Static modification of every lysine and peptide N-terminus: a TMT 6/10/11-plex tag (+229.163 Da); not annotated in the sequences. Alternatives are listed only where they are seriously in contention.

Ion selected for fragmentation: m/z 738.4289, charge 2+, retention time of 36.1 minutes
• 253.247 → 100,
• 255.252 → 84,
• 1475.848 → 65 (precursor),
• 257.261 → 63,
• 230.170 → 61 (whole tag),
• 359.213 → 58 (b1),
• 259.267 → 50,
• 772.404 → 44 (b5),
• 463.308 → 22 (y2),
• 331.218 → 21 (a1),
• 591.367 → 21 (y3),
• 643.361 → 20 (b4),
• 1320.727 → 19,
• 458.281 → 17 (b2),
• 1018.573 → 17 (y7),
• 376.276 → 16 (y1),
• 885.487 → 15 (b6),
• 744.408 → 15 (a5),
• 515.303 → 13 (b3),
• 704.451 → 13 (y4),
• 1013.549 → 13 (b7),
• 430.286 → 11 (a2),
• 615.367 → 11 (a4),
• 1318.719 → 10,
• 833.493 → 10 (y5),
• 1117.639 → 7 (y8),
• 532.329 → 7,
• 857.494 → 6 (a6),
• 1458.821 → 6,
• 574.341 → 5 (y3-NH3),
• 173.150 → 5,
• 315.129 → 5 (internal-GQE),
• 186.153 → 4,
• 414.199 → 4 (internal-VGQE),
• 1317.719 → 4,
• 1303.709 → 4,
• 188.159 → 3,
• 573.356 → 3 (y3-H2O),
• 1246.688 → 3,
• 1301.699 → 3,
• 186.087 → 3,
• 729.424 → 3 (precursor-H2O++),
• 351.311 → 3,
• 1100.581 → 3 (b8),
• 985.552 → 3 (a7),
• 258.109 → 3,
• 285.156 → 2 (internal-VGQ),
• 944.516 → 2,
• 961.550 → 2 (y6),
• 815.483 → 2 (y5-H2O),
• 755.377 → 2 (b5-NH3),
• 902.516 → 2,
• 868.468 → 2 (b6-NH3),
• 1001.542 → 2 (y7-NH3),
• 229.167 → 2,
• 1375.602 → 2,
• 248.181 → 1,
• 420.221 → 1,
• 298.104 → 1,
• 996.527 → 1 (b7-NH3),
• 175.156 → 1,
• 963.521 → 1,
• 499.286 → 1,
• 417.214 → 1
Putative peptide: EVGQEIQSK [firm, 99%]
Modified residues: only the fixed ones; Error: +2.4 ppm; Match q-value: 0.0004; Protein match: Oleosin (KIW84_035287, A0A9D4Y0S6); Organism: Pisum sativum

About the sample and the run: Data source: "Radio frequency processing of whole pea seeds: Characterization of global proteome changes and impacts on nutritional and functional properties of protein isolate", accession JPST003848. organism=Lathyrus oleraceus subsp. oleraceus. Sample details: material: seed protein isolate. Digest: trypsin. The experiment used Q Exactive as its mass spectrometer.